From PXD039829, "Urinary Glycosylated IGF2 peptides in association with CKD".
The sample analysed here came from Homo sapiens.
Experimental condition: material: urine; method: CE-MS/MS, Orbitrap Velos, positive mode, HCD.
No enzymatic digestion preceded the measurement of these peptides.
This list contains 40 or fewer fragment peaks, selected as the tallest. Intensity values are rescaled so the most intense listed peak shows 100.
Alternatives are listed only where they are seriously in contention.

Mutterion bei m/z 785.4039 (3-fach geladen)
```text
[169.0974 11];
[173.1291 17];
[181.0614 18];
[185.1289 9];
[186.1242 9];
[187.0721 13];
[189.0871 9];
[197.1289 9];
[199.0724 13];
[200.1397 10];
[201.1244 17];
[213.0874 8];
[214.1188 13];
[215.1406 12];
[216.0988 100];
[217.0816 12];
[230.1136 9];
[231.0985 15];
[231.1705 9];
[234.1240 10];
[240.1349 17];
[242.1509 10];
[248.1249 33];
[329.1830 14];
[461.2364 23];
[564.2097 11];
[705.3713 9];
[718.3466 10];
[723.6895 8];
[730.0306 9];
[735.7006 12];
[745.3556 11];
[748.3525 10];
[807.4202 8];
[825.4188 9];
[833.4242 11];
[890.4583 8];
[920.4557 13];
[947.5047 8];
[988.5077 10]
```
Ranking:
1. SQLSNNAKEAVEHLQKSELTQ [very likely, 90%]
Modifications: none
Calculated mass: 2353.1874 Da
Share of listed intensity explained: 36%
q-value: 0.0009
Species: Homo sapiens
Residues the ladder does not order: S1-Q2, S4-Q15, K16-L19, T20-Q21
Peak annotations: {"199.0724": "b2-NH3", "216.0988": "b2", "230.1136": "y2-H2O", "231.0985": "y2-NH3", "248.1249": "y2", "329.1830": "b3", "825.4188": "b15 2+", "988.5077": "b18-H2O 2+"}